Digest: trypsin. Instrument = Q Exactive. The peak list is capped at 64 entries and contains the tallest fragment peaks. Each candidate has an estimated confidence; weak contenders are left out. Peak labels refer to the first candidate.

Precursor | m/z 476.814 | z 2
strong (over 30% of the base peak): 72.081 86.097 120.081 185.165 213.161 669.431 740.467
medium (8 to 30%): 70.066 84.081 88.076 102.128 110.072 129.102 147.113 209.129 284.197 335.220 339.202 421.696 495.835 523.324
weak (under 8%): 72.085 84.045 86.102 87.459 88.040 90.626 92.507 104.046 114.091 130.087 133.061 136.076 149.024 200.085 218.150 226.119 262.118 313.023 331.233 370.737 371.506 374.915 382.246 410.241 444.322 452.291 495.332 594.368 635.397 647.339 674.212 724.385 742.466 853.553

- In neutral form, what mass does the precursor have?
  M = (m/z − 1.00728) × 2 = 951.613 Da.

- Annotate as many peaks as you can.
  imm P at 70.066 | imm V at 72.081 | imm Q-NH3 at 84.045 | imm K-NH3 at 84.081 | imm L/I at 86.097 | y1-H2O at 129.102 | y1-NH3 at 130.087 | y1 at 147.113 | a2 at 185.165 | b2 at 213.161 | y2 at 218.150 | internal PQ at 226.119 | b3 at 284.197 | y3 at 331.233 | y6++ at 335.220 | internal PQL at 339.202 | y7++ at 370.737 | internal IAPQ at 410.241 | y4 at 444.322 | internal PQLIA at 523.324 | y6 at 669.431 | y7 at 740.467 | y8 at 853.553

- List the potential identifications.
  VIAPQLIAK (99%)

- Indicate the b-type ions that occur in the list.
  b2 and b3.

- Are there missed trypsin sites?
  Count: 0.

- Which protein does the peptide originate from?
  Enolase (A0A4D5RG18, Ixodes scapularis), residues 72 to 80 (shared; other genes: 1).

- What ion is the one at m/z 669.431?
  What appears at m/z 669.431 is y6, namely the last 6 residues (PQLIAK), charge 1+.